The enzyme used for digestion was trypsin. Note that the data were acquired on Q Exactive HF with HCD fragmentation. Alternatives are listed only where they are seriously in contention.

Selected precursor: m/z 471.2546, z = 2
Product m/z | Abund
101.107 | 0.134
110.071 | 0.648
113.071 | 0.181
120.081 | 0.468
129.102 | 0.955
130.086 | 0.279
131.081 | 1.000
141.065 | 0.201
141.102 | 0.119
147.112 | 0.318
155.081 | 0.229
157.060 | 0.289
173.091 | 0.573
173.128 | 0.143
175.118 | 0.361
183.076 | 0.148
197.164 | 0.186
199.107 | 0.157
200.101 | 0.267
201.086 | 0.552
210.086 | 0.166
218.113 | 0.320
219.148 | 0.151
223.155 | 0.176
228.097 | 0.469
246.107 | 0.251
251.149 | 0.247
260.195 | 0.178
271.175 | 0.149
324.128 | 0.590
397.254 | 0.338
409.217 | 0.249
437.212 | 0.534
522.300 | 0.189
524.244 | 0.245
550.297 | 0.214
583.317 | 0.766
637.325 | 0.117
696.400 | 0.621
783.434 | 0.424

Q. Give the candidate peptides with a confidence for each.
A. (+57.02)-TSIGEHIK (85%)

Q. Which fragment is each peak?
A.
a1	131.081
y1-H2O	129.102
y5	583.317
imm. H	110.071
y6	696.400
int GEH	324.128
int IGEH	437.212
b2-H2O	228.097
y7	783.434
y3	397.254
a2	218.113
y1	147.112
y1-NH3	130.086
b2	246.107
int HI	251.149
y2	260.195
int HI-CO	223.155
imm. K	101.107

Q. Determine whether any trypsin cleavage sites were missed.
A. Count: 0.

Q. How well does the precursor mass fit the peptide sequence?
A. The theoretical value, m/z 471.2562, yields a relative error of -3.3 ppm.

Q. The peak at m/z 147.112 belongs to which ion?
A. m/z 147.112 is y1: the last residue (K), charge 1+.

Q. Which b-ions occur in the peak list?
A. b2.